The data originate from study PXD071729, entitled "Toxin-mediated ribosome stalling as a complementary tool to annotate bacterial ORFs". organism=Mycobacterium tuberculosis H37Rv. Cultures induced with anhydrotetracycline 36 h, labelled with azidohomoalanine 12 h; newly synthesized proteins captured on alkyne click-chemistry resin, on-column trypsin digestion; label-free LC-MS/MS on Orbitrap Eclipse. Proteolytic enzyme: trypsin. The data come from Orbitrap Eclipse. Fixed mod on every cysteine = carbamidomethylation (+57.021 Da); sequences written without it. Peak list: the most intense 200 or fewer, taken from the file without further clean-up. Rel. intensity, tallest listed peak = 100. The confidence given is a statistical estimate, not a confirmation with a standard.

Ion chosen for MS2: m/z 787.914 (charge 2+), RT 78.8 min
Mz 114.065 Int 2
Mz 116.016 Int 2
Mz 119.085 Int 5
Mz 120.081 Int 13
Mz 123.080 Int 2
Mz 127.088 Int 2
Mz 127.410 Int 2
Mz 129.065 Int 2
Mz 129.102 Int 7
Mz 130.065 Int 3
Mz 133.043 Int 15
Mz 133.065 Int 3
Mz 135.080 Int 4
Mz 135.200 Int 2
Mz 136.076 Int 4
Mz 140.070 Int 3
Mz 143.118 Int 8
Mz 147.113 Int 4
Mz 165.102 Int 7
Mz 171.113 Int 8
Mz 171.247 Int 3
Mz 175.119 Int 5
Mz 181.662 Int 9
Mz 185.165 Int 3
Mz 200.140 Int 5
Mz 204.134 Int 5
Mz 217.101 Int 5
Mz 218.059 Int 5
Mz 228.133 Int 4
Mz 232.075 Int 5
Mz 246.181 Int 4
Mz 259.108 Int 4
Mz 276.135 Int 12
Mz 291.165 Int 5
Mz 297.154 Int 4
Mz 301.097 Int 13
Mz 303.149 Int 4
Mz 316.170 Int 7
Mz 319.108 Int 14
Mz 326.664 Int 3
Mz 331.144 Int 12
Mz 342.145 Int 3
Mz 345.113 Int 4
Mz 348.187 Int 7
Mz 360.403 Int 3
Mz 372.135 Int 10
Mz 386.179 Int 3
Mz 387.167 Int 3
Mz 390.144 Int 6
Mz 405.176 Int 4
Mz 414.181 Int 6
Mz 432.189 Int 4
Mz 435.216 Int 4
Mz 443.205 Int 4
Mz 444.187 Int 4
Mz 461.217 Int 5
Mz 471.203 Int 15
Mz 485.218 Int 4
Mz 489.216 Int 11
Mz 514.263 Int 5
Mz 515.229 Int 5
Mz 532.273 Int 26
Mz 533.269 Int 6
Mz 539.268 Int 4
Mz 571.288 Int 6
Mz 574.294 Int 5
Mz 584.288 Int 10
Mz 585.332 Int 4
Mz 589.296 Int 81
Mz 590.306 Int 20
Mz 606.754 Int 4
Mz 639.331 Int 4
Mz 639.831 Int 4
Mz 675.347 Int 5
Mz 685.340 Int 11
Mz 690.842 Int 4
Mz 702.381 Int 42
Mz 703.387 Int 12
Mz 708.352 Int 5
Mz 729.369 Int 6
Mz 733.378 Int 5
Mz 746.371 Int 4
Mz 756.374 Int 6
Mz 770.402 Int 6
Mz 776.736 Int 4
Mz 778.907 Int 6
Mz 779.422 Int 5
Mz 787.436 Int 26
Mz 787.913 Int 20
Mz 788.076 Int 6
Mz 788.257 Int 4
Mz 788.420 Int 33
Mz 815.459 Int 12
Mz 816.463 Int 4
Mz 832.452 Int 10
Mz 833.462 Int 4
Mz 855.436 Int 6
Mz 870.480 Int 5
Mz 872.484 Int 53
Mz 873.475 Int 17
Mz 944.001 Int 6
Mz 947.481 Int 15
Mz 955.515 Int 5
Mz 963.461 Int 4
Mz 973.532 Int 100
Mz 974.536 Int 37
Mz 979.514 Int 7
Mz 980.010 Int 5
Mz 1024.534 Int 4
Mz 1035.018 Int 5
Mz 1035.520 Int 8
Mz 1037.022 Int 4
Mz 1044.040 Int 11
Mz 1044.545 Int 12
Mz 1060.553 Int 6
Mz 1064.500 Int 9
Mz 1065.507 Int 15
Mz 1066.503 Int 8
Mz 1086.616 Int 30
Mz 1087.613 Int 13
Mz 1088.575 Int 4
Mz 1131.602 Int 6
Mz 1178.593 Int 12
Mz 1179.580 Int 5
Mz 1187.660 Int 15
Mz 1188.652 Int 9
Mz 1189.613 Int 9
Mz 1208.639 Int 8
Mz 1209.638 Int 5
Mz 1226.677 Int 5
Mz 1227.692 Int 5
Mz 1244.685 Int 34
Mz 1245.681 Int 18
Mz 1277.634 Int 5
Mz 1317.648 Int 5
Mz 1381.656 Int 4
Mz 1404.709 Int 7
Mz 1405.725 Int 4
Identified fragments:
y1 +K: 147.113
y2 +G: 204.134
y3 +S: 291.165
y4 +G: 348.187
y5 +S: 435.216
y6 +P: 532.273
y7 +G: 589.296
y8 +L: 702.381
y9 +L: 815.459
y10 +G: 872.484
y11 +T: 973.532
y12 +I: 1086.616
y13 +T: 1187.660
y14 +G: 1244.685
y15 +C: 1404.709
b2 +VA: 171.113
b3 +C: 331.144
b5 +GT: 489.216
y1-H2O: 129.102
y6-H2O: 514.263
y7-H2O: 571.288
y11-H2O: 955.515
y13-H2O++: 585.332
y14-H2O: 1226.677
y16-H2O++: 729.369
b5-H2O: 471.203
b6-H2O: 584.288
b7-H2O: 685.340
b9-H2O: 855.436
a2: 143.118
a3: 303.149
a5: 461.217
prec-H2O++: 778.907
prec++: 787.913
internal CG: 218.059
internal AC: 232.075
internal CGT-H2O: 301.097
internal CGT: 319.108
internal ACGT: 390.144
internal CGTI: 432.189
imm(C(cam)): 133.043
y8 iso1: 703.387
prec++ iso1: 788.420
y9 iso1: 816.463
y11 iso1: 974.536
y12 iso1: 1087.613
y14 iso1: 1245.681
y15 iso1: 1405.725
ID: VACGTITGLLGPSGSGK (near certain)
PTMs: only the fixed ones; Cleavages seen: 15 of 16; Protein: Probable conserved ATP-binding protein ABC transporter (Rv1687c, O33189); Taxon: Mycobacterium tuberculosis; Neutral mass: 1573.813 Da
Another precursor seems to contribute: FQEAANKQKQELDEISTNIR (3+, m/z 788.07): y1 175.119, b2 276.135, b3 405.176, y7 832.452, y8 947.481, y10 1189.613